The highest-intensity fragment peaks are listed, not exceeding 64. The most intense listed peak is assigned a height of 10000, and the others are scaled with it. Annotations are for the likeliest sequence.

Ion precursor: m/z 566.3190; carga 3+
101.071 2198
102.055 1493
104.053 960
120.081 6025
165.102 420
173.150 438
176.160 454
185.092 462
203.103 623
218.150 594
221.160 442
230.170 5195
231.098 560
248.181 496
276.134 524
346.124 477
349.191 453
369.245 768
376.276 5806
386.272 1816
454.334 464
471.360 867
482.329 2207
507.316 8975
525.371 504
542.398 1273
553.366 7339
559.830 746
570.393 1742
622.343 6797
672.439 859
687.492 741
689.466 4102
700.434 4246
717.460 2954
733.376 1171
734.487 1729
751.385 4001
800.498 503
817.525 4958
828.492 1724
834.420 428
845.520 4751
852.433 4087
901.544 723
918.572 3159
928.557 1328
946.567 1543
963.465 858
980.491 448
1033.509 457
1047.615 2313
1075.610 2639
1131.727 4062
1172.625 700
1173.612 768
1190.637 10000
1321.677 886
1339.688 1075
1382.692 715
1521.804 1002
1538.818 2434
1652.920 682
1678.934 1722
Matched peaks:
Q immonium	101.071
E immonium	102.055
M immonium	104.053
F immonium	120.081
internal-TE-CO	203.103
cleaved tag	230.170
internal-TE	231.098
internal-FQ	276.134
internal-TED	346.124
y1	376.276
b1	386.272
a2	471.360
b2-NH3	482.329
y2	507.316
a3	542.398
b3-NH3	553.366
b3	570.393
y3	622.343
a4	689.466
b4-NH3	700.434
b4	717.460
y4-H2O	733.376
y4	751.385
a5	817.525
b5-NH3	828.492
y5-H2O	834.420
b5	845.520
y5	852.433
a6	918.572
b6-H2O	928.557
b6	946.567
y6-NH3	963.465
y6	980.491
a7	1047.615
b7	1075.610
b8-H2O	1172.625
b8-NH3	1173.612
b8	1190.637
b9	1321.677
Candidate: (+229.16)-RLAFQTEDMK(+229.16)
P(correct): 99%
Chemical formula: C69[13C]8H127N17[15N]2O21S; Precursor mass error: -1.9 ppm; Explained intensity: 83%; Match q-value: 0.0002; Precursor neutral mass: 1695.935 Da; Order not shown by the fragments: L2-A3

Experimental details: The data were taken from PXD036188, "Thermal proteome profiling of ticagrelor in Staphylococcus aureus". This one is from Staphylococcus aureus. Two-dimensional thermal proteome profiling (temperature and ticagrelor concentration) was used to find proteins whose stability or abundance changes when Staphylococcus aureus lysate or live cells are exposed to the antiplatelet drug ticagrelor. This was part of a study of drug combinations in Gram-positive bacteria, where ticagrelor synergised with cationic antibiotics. Sample details: tmt mix: ticagrelor doses and temperatures (2D thermal proteome profiling). Proteins were subjected to digestion with trypsin. Instrument used: Q Exactive.